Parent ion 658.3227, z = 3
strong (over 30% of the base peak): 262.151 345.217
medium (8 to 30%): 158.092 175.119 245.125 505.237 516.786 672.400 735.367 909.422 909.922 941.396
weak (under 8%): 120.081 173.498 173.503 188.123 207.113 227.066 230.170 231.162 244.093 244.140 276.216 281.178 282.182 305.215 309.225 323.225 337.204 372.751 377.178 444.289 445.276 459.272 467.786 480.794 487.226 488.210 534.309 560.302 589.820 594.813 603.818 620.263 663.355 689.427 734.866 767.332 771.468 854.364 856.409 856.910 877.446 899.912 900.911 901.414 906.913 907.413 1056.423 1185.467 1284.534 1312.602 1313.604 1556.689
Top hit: [+304.2071]-RLDVEDSSFDQDSR, probability 0.99
Molecular formula: C75[13C]7H130N22[15N]2O32
Share of listed intensity explained: 73%
Bonds covered: 12 of 13
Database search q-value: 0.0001
Residues whose order the peaks leave open: L2-D3
Peaks accounted for: 175.119: y_1+; 262.151: y_2+; 377.178: y_3+; 505.237: y_4+; 620.263: y_5+; 767.332: y_6+; 854.364: y_7+; 941.396: y_8+; 1056.423: y_9+; 1185.467: y_10+; 1284.534: y_11+; 231.162: b_1++; 689.427: b_3+; 345.217: b_3++; 459.272: b_5++; 516.786: b_6++; 560.302: b_7++; 603.818: b_8++; 734.866: b_10++; 856.409: b_12++; 158.092: y_1-NH3+; 244.140: y_2-H2O+; 245.125: y_2-NH3+; 487.226: y_4-H2O+; 488.210: y_4-NH3+; 672.400: b_3-NH3+; 771.468: b_4-NH3+; 594.813: b_8-H2O++; 244.093: int. DQ; 120.081: imm. F; 305.215: intact tag; 735.367: b_10++ M+1

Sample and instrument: The sample was prepared from Rattus norvegicus. Whole brain lysed in urea, Lys-C and trypsin digestion, 11-plex or 16-plex TMT labelling, offline basic reversed-phase fractionation, acidic LC-MS/MS on Orbitrap Fusion. Sample conditions: material: whole brain. Proteins were proteolysed with trypsin. The measurements used Orbitrap Fusion as the mass spectrometer and HCD for fragmentation.